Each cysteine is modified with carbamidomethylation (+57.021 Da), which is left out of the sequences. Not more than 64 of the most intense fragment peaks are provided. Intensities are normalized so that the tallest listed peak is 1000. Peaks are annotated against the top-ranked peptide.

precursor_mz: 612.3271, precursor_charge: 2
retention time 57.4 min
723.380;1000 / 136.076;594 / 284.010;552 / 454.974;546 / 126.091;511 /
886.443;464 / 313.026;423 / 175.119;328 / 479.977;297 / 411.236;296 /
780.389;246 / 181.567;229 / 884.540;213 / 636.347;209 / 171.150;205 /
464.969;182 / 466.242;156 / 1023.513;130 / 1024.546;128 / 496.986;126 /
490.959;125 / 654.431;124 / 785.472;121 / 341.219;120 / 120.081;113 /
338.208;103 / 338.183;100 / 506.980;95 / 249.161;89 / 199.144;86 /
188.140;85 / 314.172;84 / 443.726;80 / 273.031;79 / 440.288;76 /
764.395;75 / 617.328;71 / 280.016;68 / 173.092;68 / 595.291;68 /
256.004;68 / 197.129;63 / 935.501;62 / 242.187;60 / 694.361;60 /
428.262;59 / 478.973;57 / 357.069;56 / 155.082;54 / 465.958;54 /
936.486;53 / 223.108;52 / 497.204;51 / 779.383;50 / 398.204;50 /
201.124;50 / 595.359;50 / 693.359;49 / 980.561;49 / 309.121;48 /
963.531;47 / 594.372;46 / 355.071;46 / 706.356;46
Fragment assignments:
y1 +R: 175.119
y2 +Y: 338.183
y3 +Q: 466.242
y4 +K(ac): 636.347
y5 +S: 723.380
y6 +Y: 886.443
y6++: 443.726
b3 +(pyro)-QIL: 338.208
y5-NH3: 706.356
a2: 197.129
K(ac)-NH3 immonium: 126.091
Y immonium: 136.076
Hits:
* (pyro)-QILYSK(ac)QYR: very strong, 99%
Chemical formula: C57H86N14O16
Share of listed intensity explained: 37%
Bonds covered: 6 of 8
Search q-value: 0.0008
Source protein: Prolyl 3,4-dihydroxylase TPA1 (TPA1, P40032)
Residues: 118-126
Organism: Saccharomyces cerevisiae
Measured neutral mass: 1222.640 Da

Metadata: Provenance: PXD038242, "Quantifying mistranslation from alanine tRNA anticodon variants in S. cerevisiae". Species of origin: Saccharomyces cerevisiae. Sample details: material: cells; medium: medium lacking leucine and uracil. Enzyme: trypsin. Mass spectrometer Orbitrap Eclipse, fragmentation HCD.